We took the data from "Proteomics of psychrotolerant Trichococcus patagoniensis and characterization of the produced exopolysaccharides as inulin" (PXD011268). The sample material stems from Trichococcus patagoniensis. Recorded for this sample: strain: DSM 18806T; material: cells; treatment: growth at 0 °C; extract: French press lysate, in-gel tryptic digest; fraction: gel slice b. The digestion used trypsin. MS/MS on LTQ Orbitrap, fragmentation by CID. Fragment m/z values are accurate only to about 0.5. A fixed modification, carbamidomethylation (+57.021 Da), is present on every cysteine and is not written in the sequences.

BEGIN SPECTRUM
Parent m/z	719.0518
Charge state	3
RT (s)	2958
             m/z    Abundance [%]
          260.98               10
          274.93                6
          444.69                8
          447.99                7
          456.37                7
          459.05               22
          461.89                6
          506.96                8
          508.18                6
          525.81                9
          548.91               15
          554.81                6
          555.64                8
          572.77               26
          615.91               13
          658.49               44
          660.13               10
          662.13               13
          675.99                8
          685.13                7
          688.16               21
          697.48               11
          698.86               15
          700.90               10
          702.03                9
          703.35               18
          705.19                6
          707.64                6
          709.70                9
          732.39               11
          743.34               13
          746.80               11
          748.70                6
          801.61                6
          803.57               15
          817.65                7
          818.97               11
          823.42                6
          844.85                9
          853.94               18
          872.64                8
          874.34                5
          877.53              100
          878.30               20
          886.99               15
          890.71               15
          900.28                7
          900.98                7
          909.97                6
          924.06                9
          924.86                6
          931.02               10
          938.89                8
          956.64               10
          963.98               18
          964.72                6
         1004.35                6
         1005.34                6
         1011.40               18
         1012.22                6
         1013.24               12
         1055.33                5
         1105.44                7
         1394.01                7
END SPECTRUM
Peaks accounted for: y4 (447.99); y5 +T (548.91); y5 2+ (274.93); y6 +L (662.13); y9 +SYV (1011.40); y19 2+ (1004.35); b2 +FL (260.98); b7 (688.16); b11 2+ (572.77); b13 2+ +SY (697.48); b15 2+ +VL (803.57); y7-H2O (743.34); y17-H2O 2+ (874.34); y18-H2O 2+ (938.89); b9-NH3 (900.28); b10-H2O (1013.24); a7 (660.13); y9 isotope (1012.22)
Ranking: {"FLEGAGLTQNISYVLTTAEK": "90%"}
Molecular formula: C97H155N23O32 | Monoisotopic mass: 2154.1208 Da | Error: +5.9 ppm | Bonds covered: 8 of 19 | Protein: Phenylalanine--tRNA ligase beta subunit (pheT, A0A2T5IKM8) | Location: 509-528 | Taxon: Trichococcus patagoniensis | Order not shown by the fragments: E3-L7, T8-I11, S12-Y13, T17-K20